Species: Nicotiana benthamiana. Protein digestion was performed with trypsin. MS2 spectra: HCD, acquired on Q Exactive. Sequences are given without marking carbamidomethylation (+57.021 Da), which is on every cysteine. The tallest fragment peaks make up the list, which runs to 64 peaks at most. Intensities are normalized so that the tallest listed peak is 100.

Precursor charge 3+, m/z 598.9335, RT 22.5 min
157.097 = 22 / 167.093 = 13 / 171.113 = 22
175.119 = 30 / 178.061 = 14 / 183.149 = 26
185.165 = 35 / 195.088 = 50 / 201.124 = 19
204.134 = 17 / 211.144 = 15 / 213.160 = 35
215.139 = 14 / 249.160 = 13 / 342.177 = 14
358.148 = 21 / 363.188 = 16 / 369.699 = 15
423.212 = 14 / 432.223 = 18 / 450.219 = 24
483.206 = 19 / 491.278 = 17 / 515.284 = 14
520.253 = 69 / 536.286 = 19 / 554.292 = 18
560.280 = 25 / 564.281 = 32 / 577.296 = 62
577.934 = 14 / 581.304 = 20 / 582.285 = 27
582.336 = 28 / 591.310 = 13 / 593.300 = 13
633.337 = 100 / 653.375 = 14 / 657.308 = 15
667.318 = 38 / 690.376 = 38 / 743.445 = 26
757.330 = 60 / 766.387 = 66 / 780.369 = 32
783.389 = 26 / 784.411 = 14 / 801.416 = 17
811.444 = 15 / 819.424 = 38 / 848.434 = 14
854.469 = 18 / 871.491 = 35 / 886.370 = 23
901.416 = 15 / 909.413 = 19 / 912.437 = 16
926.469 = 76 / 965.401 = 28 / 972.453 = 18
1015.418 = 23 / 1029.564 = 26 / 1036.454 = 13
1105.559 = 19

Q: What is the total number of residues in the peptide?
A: Number of residues: 15.

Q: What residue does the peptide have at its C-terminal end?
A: Lysine [K].

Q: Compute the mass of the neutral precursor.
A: 1793.779 Da = 3 × (m/z − 1.00728).

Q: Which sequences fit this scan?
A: {"RFTDLM[+15.9949]EEGSYSSEK": "99%"}

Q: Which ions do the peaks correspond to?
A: 363.188 = y3 | 450.219 = y4 | 520.253 = b4 | 633.337 = b5 | 757.330 = y7 | 780.369 = b6 | 886.370 = y8 | 909.413 = b7 | 1015.418 = y9
Probable second peptide in the scan: VGGSTHQVPIEIGSTQGK, 3+, precursor 598.98. Ions: 157.097 = b2 | 204.134 = y2 | 577.296 = y6 | 667.318 = b7 | 690.376 = y7 | 766.387 = b8 | 819.424 = y8 | 1105.559 = b11